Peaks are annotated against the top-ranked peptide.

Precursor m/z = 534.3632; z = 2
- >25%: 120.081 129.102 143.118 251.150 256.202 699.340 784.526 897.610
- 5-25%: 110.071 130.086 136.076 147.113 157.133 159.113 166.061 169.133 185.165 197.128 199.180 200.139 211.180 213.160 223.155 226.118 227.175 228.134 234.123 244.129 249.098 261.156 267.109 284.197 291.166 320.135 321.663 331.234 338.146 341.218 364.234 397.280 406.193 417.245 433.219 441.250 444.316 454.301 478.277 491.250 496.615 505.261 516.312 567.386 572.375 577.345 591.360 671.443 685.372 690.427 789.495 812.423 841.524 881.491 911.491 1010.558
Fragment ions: a1 143.118; a2 256.202; y7 784.526; y1-H2O 129.102; y8 897.610; y6 671.443; LVQ internal 341.218; b2 284.197; y1 147.113; LLVQ internal 454.301; y2-H2O 200.139; y5 572.375; b3 397.280; y1-NH3 130.086; y4 444.316; y3 331.234
Putative peptide: (+57.02)-ILLVQLLAK (85%)
Chemical formula: C51H94N12O12 | Calculated mass: 1066.7114 Da | Precursor mass error: +0.4 ppm | Explained intensity: 45% | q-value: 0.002 | Neutral mass: 1066.712 Da | Residues whose order the peaks leave open: L7-A8

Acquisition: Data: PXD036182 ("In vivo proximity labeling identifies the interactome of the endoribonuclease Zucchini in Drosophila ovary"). The sample originates from Drosophila melanogaster. Ovaries lysed in SDS, acetone precipitated, urea denatured, reduced, alkylated, trypsin digested; biotinylated peptides enriched on streptavidin beads and eluted with acetonitrile/TFA; label-free LC-MS/MS on Orbitrap Eclipse. The sample: material: ovary; genotype: transgenic Zucchini-TurboID; treatment: bait: Zucchini-TurboID; extract: streptavidin-enriched biotinylated peptides. Cleaved with trypsin. Spectra were recorded on Orbitrap Eclipse using HCD fragmentation.